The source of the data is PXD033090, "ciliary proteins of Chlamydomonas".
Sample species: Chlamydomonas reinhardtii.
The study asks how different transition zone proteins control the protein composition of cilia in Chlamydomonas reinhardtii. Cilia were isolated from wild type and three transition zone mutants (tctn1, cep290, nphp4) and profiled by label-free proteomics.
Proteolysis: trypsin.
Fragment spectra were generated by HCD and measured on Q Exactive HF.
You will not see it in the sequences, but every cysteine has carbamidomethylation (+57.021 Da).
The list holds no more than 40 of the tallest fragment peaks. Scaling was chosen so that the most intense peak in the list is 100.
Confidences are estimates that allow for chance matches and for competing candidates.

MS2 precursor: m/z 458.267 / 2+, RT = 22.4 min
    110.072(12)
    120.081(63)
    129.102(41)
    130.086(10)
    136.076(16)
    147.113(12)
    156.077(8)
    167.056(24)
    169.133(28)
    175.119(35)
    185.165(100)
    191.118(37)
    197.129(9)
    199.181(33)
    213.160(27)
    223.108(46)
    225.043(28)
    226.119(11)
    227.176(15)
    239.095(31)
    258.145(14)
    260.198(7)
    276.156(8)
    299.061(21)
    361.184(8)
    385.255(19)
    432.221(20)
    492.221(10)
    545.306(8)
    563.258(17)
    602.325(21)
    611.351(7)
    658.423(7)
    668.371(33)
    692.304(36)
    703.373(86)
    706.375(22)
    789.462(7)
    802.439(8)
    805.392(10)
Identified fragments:
| m/z | ion |
|---|---|
| 175.119 | y1 |
| 185.165 | a2 |
| 213.160 | b2 |
| 258.145 | int(VTG) |
| 361.184 | y3 |
| 432.221 | y4 |
| 545.306 | y5 |
| 602.325 | y6 |
| 703.373 | y7 |
| 802.439 | y8 |
Peptide matches:
1) LVTGLAGER - high
Modified residues: none | Bonds covered: 7 of 8 | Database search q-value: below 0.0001 | Precursor neutral mass: 914.519 Da | Order not fixed by the main ion series: G7-E8